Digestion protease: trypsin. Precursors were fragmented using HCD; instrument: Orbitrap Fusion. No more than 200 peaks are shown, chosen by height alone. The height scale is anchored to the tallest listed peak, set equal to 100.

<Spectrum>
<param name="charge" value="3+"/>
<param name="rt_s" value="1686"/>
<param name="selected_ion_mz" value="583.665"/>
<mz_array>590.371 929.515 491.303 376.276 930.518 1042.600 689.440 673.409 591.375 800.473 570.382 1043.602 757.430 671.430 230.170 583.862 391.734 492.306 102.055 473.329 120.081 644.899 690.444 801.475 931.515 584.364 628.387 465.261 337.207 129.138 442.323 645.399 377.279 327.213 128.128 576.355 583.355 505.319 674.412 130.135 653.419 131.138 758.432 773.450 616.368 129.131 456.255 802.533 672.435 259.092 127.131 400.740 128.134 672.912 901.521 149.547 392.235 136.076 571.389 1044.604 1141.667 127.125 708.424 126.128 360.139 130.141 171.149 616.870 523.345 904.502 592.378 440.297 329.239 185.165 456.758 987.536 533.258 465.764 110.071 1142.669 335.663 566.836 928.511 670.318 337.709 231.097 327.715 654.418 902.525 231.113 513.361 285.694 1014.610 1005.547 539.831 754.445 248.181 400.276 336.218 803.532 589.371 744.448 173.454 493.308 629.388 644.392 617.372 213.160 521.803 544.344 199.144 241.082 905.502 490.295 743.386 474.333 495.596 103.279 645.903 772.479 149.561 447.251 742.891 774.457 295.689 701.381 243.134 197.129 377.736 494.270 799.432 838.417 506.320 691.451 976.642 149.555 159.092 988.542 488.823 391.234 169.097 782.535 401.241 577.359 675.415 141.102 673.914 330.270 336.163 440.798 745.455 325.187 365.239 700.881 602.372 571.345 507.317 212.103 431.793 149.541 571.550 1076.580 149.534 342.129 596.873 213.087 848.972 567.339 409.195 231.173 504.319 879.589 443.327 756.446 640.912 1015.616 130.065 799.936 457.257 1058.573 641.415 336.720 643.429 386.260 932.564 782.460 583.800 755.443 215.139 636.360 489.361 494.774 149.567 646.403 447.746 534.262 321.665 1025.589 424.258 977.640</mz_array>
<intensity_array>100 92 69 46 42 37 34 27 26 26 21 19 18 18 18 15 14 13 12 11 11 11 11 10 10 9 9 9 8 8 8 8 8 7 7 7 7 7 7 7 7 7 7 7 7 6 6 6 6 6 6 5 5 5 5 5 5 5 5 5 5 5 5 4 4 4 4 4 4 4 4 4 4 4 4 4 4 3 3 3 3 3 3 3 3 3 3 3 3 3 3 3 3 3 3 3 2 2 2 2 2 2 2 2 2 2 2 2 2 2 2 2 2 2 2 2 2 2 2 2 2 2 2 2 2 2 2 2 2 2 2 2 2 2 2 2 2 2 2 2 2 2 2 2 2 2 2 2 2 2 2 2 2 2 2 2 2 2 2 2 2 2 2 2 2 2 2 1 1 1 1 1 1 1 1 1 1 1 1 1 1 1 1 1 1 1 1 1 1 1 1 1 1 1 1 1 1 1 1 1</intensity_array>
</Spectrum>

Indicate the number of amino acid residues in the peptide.
Peptide length = 12 residues.

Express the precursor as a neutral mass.
It comes to 1747.973 Da, via (m/z − 1.00728) × 3.

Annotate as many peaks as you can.
y1 +K(tmt): 376.276
y2 +E: 505.319
y3 +A: 576.355
y4 +P: 673.409
y4++: 337.207
y5 +A: 744.448
b2 +(tmt)-AV: 400.276
b3 +L: 513.361
b4 +D: 628.387
b5 +E: 757.430
b6 +F: 904.502
b7 +T: 1005.547
b8 +A: 1076.580
b7-H2O: 987.536
b8-H2O: 1058.573
imm. E: 102.055
imm. F: 120.081
whole tag: 230.170
tag reporter: 126.128
tag reporter: 127.125
tag reporter: 127.131
tag reporter: 128.128
tag reporter: 128.134
tag reporter: 129.131
tag reporter: 129.138
tag reporter: 130.135
tag reporter: 130.141
tag reporter: 131.138
whole tag isotope: 231.173
y4++ isotope: 337.709
y1 isotope: 377.279
y2 isotope: 506.320
y3 isotope: 577.359
b4 isotope: 629.388
y4 isotope: 674.412
y4 2nd isotope: 675.415
y5 isotope: 745.455
b5 isotope: 758.432
b6 isotope: 905.502
b7-H2O isotope: 988.542

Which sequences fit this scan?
{"(tmt)-AVLDEFTAPAEK(tmt)": "99%"}

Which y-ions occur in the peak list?
y1, y2, y3, y4 and y5.

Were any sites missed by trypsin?
No missed sites.

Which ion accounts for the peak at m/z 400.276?
The peak at m/z 400.276 is b2: the first 2 residues (AV), charge 1+.